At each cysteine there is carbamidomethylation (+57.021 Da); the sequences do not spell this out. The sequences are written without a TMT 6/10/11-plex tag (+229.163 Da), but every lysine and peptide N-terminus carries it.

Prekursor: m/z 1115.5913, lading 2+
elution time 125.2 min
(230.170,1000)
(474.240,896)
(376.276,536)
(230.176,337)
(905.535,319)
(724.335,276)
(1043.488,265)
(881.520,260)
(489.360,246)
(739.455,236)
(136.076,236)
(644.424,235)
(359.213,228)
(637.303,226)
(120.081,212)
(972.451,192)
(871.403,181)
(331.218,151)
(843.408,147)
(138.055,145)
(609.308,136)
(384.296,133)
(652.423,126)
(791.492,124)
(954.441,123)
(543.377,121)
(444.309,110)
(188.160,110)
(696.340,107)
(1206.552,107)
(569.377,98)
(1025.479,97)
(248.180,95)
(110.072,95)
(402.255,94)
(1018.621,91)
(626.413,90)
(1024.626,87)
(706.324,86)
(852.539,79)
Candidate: EDYSFTAYATISYLK (high, 99%)
Modifications: only the fixed ones; Precursor mass error: +3.1 ppm; Matched intensity: 71%; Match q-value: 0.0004; Observed mass: 2229.168 Da
Interpreted peaks:
- 120.081: imm(F)
- 136.076: imm(Y)
- 230.170: intact tag
- 331.218: a1
- 359.213: b1
- 376.276: y1
- 474.240: b2
- 489.360: y2
- 609.308: a3
- 637.303: b3
- 652.423: y3
- 696.340: a4
- 706.324: b4-H2O
- 724.335: b4
- 739.455: y4
- 843.408: a5
- 852.539: y5
- 871.403: b5
- 954.441: b6-H2O
- 972.451: b6
- 1024.626: y7
- 1025.479: b7-H2O
- 1043.488: b7
- 1206.552: b8

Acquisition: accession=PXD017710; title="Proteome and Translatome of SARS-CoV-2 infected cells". The specimen is from Homo sapiens. The sample: run type: fraction series; material: cells; fraction: 5. Proteins were cut into peptides with trypsin. Which instrument and fragmentation? Q Exactive HF and HCD.